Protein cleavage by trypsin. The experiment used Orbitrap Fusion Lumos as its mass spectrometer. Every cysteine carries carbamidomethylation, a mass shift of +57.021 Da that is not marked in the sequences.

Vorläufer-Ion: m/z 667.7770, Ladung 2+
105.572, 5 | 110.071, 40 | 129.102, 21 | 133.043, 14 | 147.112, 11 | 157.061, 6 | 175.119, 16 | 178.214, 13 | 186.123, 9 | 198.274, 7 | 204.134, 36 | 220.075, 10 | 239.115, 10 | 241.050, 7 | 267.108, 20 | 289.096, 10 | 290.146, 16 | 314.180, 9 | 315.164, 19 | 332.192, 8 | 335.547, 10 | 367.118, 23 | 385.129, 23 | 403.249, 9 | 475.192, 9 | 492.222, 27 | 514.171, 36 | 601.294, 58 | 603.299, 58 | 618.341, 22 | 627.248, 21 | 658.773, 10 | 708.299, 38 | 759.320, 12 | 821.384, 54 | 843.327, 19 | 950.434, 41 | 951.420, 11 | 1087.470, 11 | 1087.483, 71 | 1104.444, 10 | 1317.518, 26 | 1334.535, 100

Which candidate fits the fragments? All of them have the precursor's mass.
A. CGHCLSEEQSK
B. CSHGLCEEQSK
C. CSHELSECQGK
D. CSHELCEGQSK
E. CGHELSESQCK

Choice C, CSHELSECQGK.

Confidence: 99%
Identified fragments: 110.071: imm(H) | 129.102: y1-H2O | 133.043: a1 | 147.112: y1 | 186.123: y2-H2O | 204.134: y2 | 220.075: a2 | 239.115: internal-HE-CO | 267.108: internal-HE | 289.096: internal-CQ | 314.180: y3-H2O | 315.164: y3-NH3 | 332.192: y3 | 367.118: b3-H2O | 385.129: b3 | 475.192: y4-NH3 | 492.222: y4 | 514.171: b4 | 627.248: b5 | 658.773: precursor-H2O(2+) | 708.299: y6 | 821.384: y7 | 843.327: b7 | 1087.483: y9